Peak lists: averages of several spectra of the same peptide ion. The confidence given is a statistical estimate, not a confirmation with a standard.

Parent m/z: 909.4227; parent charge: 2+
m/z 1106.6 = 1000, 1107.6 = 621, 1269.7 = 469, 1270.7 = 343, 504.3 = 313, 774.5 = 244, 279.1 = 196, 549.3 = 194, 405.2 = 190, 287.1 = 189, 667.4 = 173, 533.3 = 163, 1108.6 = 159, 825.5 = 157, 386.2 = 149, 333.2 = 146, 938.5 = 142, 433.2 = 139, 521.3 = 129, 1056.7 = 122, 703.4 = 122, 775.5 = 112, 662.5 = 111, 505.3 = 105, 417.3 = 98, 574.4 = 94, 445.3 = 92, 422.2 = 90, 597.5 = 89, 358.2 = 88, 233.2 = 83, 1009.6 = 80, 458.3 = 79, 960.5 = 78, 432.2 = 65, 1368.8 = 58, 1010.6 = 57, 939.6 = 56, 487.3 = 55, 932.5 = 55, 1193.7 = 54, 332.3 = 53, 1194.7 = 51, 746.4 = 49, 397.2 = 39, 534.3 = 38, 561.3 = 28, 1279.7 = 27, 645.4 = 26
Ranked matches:
1. YDGNVYPALYEEAWK, 99%
Elemental formula: C86H116N18O26 | Residues whose order the peaks leave open: Y1-D2, G3-N4, E12-A13, W14-K15
Marked peaks:
ion	m/z
b2	279.1
y2	333.2
y3-H2O	386.2
a4	422.2
b4-H2O	432.2
b4-NH3	433.2
a5	521.3
y4	533.3
y4 M+1	534.3
b5	549.3
y5-NH3	645.4
y5	662.5
y6	825.5
y7	938.5
y7 M+1	939.6
y8	1009.6
y8 M+1	1010.6
y9	1106.6
y9 M+1	1107.6
y10	1269.7
y10 M+1	1270.7
y11	1368.8

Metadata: The sample material stems from Zea mays. Ions fragmented via HCD. Low-resolution MS/MS; allow 0.5 m/z on fragment masses.